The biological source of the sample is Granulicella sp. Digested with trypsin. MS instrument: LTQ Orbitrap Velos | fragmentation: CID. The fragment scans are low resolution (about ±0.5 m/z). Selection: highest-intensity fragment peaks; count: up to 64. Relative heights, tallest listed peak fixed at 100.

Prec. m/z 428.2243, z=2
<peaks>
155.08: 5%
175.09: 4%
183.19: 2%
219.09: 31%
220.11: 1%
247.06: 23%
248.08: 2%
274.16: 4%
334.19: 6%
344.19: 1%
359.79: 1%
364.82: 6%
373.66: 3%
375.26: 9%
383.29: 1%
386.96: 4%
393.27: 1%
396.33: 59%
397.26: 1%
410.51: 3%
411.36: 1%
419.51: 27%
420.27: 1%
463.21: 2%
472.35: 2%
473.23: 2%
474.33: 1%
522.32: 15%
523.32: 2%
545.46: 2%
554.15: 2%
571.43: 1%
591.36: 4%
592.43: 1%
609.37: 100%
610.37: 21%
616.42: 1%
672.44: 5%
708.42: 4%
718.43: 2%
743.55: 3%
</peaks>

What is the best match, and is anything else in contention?
- M[Oxidation]VSFTVR (confident, 99%)

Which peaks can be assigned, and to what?
y1 at 175.09 | a2 at 219.09 | b2 at 247.06 | y2 at 274.16 | b3 at 334.19 | y3 at 375.26 | precursor-H2O++ at 419.51 | y4 at 522.32 | y4 M+1 at 523.32 | y5-H2O at 591.36 | y5 at 609.37 | y5 M+1 at 610.37 | y6 at 708.42

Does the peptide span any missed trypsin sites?
No missed sites.

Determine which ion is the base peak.
What appears at m/z 609.37 is y5, namely the last 5 residues (SFTVR), charge 1+.